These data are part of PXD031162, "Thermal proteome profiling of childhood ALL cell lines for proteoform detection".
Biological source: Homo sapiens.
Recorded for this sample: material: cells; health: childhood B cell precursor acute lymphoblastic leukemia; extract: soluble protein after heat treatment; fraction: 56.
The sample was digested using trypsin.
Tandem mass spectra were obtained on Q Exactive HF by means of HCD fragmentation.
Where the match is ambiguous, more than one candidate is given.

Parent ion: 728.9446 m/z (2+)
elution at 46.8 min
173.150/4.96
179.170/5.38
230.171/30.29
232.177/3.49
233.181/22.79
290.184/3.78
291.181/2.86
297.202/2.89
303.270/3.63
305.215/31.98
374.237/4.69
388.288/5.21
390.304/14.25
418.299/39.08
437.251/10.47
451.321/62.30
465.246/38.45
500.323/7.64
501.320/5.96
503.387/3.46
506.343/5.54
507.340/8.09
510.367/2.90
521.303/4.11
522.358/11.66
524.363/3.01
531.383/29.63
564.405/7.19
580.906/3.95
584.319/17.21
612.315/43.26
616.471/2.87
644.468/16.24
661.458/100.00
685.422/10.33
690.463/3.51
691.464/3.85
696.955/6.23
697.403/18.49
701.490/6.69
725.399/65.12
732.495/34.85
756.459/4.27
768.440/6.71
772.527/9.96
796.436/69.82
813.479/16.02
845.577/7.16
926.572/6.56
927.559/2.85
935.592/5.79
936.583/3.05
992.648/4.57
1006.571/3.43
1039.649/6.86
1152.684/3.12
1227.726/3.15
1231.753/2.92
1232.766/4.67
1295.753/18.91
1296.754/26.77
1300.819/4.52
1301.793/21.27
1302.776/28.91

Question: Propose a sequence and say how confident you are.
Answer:
* (tmtpro)-C(cam)FLAPLK(tmtpro) - secure

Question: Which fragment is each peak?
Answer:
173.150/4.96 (unknown)
179.170/5.38 (unknown)
230.171/30.29 (unknown)
232.177/3.49 (unknown)
233.181/22.79 (unknown)
290.184/3.78 (unknown)
291.181/2.86 (unknown)
297.202/2.89 (unknown)
303.270/3.63 (unknown)
305.215/31.98 (whole tag)
374.237/4.69 (unknown)
388.288/5.21 (unknown)
390.304/14.25 (unknown)
418.299/39.08 (unknown)
437.251/10.47 (a1)
451.321/62.30 (y1)
465.246/38.45 (b1)
500.323/7.64 (unknown)
501.320/5.96 (unknown)
503.387/3.46 (unknown)
506.343/5.54 (unknown)
507.340/8.09 (unknown)
510.367/2.90 (unknown)
521.303/4.11 (unknown)
522.358/11.66 (unknown)
524.363/3.01 (unknown)
531.383/29.63 (unknown)
564.405/7.19 (y2)
580.906/3.95 (unknown)
584.319/17.21 (a2)
612.315/43.26 (b2)
616.471/2.87 (unknown)
644.468/16.24 (unknown)
661.458/100.00 (y3)
685.422/10.33 (unknown)
690.463/3.51 (unknown)
691.464/3.85 (unknown)
696.955/6.23 (unknown)
697.403/18.49 (a3)
701.490/6.69 (unknown)
725.399/65.12 (b3)
732.495/34.85 (y4)
756.459/4.27 (unknown)
768.440/6.71 (a4)
772.527/9.96 (unknown)
796.436/69.82 (b4)
813.479/16.02 (unknown)
845.577/7.16 (y5)
926.572/6.56 (unknown)
927.559/2.85 (unknown)
935.592/5.79 (unknown)
936.583/3.05 (unknown)
992.648/4.57 (y6)
1006.571/3.43 (b6)
1039.649/6.86 (unknown)
1152.684/3.12 (unknown)
1227.726/3.15 (unknown)
1231.753/2.92 (unknown)
1232.766/4.67 (unknown)
1295.753/18.91 (unknown)
1296.754/26.77 (unknown)
1300.819/4.52 (unknown)
1301.793/21.27 (unknown)
1302.776/28.91 (unknown)